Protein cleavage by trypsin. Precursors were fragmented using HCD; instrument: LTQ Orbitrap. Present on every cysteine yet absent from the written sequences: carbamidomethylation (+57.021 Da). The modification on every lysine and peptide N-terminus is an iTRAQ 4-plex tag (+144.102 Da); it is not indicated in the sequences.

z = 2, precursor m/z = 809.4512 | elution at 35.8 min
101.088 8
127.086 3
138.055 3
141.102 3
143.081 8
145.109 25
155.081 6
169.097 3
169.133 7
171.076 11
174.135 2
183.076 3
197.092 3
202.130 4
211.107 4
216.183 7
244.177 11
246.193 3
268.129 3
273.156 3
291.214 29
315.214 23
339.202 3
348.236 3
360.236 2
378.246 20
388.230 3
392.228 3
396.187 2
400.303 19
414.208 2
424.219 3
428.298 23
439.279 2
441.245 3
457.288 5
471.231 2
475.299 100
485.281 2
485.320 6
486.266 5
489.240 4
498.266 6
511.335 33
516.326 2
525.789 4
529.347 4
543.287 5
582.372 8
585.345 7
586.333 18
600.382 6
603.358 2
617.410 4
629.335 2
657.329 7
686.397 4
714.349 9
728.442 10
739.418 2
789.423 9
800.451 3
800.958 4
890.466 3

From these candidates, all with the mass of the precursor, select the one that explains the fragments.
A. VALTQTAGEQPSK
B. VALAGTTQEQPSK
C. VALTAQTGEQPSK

(C)

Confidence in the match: 0.99
Ion assignments: 291.214 y1 +K, 378.246 y2 +S, 475.299 y3 +P, 603.358 y4 +Q, 789.423 y6 +GE, 890.466 y7 +T, 244.177 b1 +V, 315.214 b2 +A, 428.298 b3 +L, 529.347 b4 +T, 600.382 b5 +A, 728.442 b6 +Q, 360.236 y2-H2O, 457.288 y3-H2O, 585.345 y4-H2O, 586.333 y4-NH3, 511.335 b4-H2O, 582.372 b5-H2O, 216.183 a1, 400.303 a3, 800.451 p-H2O++, 145.109 tag ion, 800.958 p-H2O++ 13C